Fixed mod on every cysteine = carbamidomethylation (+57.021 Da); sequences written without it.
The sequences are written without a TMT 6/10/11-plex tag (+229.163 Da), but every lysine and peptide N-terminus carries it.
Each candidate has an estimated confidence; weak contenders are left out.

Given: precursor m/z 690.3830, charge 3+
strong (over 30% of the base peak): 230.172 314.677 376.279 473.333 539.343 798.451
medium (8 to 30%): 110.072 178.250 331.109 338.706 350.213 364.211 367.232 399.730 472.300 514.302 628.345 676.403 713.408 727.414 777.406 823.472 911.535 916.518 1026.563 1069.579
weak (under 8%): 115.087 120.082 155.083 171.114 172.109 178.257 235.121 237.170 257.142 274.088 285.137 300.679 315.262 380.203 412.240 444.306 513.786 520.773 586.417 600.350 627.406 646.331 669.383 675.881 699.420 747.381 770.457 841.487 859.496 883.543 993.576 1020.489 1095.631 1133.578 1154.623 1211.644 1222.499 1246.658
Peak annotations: 376.28 is y1 +K; 539.34 is y2 +Y; 676.40 is y3 +H; 338.71 is y3^2; 823.47 is y4 +F; 412.24 is y4^2; 993.58 is y6 +GI; 472.30 is b2 +LE; 777.41 is b5 +M[+15.9949]TG; 1133.58 is b9; 1246.66 is b10 +I; 713.41 is b5-CH4SO; 1069.58 is b9-CH4SO; 315.26 is a1; 444.31 is a2; 110.07 is imm. H; 120.08 is imm. F; 230.17 is whole tag
Peptide call: LEM[+15.9949]TGPTTGIFHYK, 99%
Mods: oxidation on M3; Chemical formula: C89[13C]8H151N19[15N]2O26S; Matched intensity: 34%; Bond coverage: 8 of 13; Neutral mass: 2068.127 Da; Stretches of unproven order: L1-E2, M3-G5, P6-T8

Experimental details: The sample originates from Desulfitobacterium hafniense DCB-2. Experimental condition: strain: DCB-2; material: cells; extract: OFF-Gel peptide fraction; fraction: 09. Digestion protease: trypsin. The instrument was Orbitrap Fusion Lumos, and the fragmentation method was HCD.